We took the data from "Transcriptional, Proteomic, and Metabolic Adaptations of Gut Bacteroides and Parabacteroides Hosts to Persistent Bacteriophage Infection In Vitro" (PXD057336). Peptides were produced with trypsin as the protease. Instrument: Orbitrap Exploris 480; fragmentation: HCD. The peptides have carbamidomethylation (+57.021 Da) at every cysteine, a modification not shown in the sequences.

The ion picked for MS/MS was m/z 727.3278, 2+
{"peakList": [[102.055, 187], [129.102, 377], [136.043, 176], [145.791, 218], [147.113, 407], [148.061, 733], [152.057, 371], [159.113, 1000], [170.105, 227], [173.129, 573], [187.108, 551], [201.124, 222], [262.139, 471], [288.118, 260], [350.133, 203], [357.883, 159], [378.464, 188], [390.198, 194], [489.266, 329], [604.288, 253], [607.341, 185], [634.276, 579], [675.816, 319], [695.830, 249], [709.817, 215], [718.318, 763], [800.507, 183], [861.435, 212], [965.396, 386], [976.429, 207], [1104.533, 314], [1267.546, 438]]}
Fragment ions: 147.113 (y1), 262.139 (y2), 390.198 (y3), 489.266 (y4), 604.288 (y5), 861.435 (y7), 1104.533 (y9), 1267.546 (y10), 634.276 (y10^2+), 187.108 (b2), 350.133 (b3), 965.396 (b8), 129.102 (y1-H2O), 159.113 (a2), 718.318 (precursor-H2O^2+), 102.055 (E immonium)
Interpretation: SVM[Dioxidation]QDEKDVQDK, good, 90%
Mods: dioxidation on M3
Monoisotopic mass: 1452.6402 Da
Mass error: +0.6 ppm
Cleavages seen: 8 of 11
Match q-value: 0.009
Neutral mass: 1452.641 Da
Order not fixed by the main ion series: S1-V2, Q4-D5, E6-K7